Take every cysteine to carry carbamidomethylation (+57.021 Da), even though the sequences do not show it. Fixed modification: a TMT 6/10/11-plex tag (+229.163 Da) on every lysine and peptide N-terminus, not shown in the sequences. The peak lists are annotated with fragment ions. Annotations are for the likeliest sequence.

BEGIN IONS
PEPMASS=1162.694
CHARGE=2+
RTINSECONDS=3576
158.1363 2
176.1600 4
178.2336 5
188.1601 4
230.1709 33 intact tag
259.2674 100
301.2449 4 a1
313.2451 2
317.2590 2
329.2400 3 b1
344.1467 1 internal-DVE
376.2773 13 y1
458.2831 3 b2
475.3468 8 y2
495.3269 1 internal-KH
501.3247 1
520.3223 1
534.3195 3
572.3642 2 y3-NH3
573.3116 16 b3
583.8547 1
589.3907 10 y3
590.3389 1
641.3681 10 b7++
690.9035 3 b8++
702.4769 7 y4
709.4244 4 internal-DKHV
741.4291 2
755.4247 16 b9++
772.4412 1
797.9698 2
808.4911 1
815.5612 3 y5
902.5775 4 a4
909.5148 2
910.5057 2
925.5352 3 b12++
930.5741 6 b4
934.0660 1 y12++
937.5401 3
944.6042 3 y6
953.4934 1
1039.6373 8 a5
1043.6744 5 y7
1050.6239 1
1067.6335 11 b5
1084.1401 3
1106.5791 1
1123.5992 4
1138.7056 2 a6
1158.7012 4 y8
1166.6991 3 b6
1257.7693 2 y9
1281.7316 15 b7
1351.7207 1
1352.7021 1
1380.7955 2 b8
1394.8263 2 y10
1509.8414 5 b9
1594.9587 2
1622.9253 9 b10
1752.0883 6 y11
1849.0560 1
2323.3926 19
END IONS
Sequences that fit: {"VEDKHVDVEIINVK": "tentative", "VEDKHVDVEILNVK": "tentative"}
The I/L forms fit the peaks equally well.

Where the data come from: Taxon: Bacillus subtilis PY79. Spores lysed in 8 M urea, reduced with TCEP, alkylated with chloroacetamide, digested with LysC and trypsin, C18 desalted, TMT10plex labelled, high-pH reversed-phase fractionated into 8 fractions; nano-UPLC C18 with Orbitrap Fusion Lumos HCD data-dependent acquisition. Conditions of this sample: strain: PY79; material: mature spores; extract: high pH reversed-phase peptide fraction; fraction: 4. The digest was prepared with trypsin.